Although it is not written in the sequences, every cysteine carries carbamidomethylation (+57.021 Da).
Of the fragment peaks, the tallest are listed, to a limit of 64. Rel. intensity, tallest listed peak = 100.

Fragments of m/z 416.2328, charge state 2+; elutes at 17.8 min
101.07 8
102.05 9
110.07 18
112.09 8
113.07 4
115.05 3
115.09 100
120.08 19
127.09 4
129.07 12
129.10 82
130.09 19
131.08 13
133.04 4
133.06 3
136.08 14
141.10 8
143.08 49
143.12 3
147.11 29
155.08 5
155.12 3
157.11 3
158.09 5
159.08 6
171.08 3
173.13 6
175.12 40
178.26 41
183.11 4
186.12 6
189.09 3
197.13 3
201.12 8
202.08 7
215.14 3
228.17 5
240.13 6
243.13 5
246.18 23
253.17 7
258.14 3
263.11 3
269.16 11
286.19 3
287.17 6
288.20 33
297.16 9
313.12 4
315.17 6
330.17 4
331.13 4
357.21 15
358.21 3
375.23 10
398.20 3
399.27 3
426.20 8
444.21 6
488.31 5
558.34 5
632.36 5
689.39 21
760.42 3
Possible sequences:
1) AAGPGRFR	80%
2) ASGQLIDK	5%
More than one peptide fits the precursor and some of the fragments.
Observed mass: 830.451 Da
Identified fragments under the best match:
- y1, 175.12
- y5, 632.36
- y6, 689.39
- y7, 760.42
- b2, 143.08
- b4, 297.16
- y1-H2O, 157.11
- y1-NH3, 158.09
- a2, 115.09
- a4, 269.16
- imm. R-NH3, 112.09
- imm. F, 120.08

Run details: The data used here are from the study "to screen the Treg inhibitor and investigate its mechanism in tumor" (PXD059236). Source organism: Homo sapiens. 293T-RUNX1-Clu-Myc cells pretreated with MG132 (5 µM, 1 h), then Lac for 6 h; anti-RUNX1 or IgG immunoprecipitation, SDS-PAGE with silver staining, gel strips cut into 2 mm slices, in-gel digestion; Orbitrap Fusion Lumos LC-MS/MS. Enzymatic digestion was performed using trypsin. Fragmentation by HCD; spectra measured on Orbitrap Fusion Lumos.